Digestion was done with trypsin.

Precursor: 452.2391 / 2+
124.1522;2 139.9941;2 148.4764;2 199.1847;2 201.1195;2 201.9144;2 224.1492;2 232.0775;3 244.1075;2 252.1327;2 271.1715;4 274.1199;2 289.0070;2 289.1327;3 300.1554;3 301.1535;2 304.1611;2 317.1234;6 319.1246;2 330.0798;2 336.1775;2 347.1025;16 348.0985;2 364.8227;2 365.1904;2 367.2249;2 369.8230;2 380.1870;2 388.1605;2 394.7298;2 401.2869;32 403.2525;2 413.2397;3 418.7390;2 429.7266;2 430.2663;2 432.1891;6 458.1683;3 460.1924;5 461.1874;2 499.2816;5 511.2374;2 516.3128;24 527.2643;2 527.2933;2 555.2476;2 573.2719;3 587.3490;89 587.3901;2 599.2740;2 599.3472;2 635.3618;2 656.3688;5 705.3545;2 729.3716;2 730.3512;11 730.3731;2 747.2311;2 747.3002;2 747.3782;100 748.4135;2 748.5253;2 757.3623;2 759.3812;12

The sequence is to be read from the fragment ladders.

The precursor ion at m/z 452.2391 carries charge 2+, so its neutral mass is 902.464 Da.

Here is the y series, read from the C-terminus and starting from water plus a proton (19.018):
y? 401.2869: +382.2691 = a gap of unknown composition
y? 516.3128: +115.0259 = D
y? 587.3490: +71.0362 = A
y? 747.3782: +160.0292 = C(+57.02)
Remaining mass between the last y ion and MH+: 156.09 = V with the terminal +57.02

b ladder (N-terminus first), start = proton (1.007):
b2 317.1234: +316.1161 = maybe C(+57.02) + R; order not shown
b3 388.1605: +71.0371 = A
b? 729.3716: +341.2111 = a gap of unknown composition
Last b -> MH+ - H2O (whole peptide): 156.09 = R

Given the precursor mass, the b ion at 729.3716 and the y ion at 401.2869 break bonds that are 226.18 apart: possibly L/I + L/I

Reading, N- to C-terminus: [Carbamidomethyl]-VC[Carbamidomethyl]AD[gap 226.18]R (unresolved stretches are given as masses).

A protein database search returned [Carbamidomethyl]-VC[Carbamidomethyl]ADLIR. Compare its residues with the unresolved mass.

226.18 Da is LI, whose residues add up to 226.168.
The whole peptide comes to 902.464 Da, against 902.464 measured.

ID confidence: 85%
Ions assigned:
401.2869	y3
516.3128	y4
587.3490	y5
747.3782	y6
317.1234	b2
388.1605	b3
729.3716	b6
271.1715	y2-NH3
499.2816	y4-NH3
730.3512	y6-NH3
365.1904	y6-H2O²⁺
289.1327	a2
300.1554	int(ADL)
347.1025	int(C[Carbamidomethyl]AD)
413.2397	int(ADLI)